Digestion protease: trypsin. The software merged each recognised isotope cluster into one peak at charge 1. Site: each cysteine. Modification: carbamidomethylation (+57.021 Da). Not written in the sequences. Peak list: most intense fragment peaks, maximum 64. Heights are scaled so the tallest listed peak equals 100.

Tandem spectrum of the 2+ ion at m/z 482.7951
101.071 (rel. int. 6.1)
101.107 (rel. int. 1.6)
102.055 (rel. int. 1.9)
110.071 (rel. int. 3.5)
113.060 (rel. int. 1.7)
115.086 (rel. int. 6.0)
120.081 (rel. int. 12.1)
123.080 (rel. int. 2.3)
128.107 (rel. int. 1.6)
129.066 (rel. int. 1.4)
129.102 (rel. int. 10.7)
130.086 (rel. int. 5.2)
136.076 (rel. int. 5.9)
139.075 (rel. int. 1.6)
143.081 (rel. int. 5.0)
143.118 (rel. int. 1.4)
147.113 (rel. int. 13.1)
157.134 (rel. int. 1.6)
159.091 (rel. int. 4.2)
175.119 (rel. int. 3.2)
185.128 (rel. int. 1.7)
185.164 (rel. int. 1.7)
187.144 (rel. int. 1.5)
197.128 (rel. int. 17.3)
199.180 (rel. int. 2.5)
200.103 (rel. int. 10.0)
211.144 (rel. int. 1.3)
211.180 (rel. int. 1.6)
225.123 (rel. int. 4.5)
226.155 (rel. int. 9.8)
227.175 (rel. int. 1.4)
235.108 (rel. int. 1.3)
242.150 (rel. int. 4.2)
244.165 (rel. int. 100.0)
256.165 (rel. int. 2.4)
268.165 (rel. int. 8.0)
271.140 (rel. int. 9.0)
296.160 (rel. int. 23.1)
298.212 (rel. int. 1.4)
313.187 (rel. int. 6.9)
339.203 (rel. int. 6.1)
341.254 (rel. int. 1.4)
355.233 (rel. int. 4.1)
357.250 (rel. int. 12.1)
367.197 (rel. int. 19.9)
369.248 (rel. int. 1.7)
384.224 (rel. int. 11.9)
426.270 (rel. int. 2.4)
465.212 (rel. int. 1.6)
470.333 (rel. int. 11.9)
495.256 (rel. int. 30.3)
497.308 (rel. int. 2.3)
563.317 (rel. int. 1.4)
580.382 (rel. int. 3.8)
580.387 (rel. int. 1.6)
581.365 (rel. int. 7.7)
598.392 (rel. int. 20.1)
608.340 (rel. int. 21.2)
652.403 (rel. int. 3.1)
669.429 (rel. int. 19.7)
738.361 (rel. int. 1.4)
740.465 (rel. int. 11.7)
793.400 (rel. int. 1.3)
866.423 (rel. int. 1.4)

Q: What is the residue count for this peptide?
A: It contains 9 residues.

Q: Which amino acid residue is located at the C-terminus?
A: Lysine, written K.

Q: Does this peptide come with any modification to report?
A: Yes, report cyclisation to pyroglutamate on the N-terminus.

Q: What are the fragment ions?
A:
ion	m/z
y1 +K	147.113
y2 +P	244.165
y3 +I	357.250
y4 +L	470.333
y5 +Q	598.392
y6 +A	669.429
y7 +A	740.465
b2 +[-17.0265]-QL	225.123
b3 +A	296.160
b4 +A	367.197
b5 +Q	495.256
b6 +L	608.340
y1-H2O	129.102
y1-NH3	130.086
y2-H2O	226.155
y5-NH3	581.365
y6-NH3	652.403
a2	197.128
a3	268.165
a4	339.203
int(AA-CO)	115.086
int(AA)	143.081
int(LA-CO)	157.134
int(LA)	185.128
int(LI-CO)	199.180
int(AQ)	200.103
int(IP)	211.144
int(LI)	227.175
int(QL)	242.150
int(LAA)	256.165
int(AAQ)	271.140
int(AQL)	313.187
int(QLI)	355.233
int(LAAQ)	384.224
int(AQLI)	426.270
immonium Q	101.071
immonium K	101.107

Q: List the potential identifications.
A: [-17.0265]-QLAAQLIPK [0.99]

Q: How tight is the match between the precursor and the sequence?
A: The calculated m/z is 482.7949, so the error is +0.3 ppm.

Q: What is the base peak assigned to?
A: That peak, m/z 244.165, is y2: the last 2 residues (PK), charge 1+.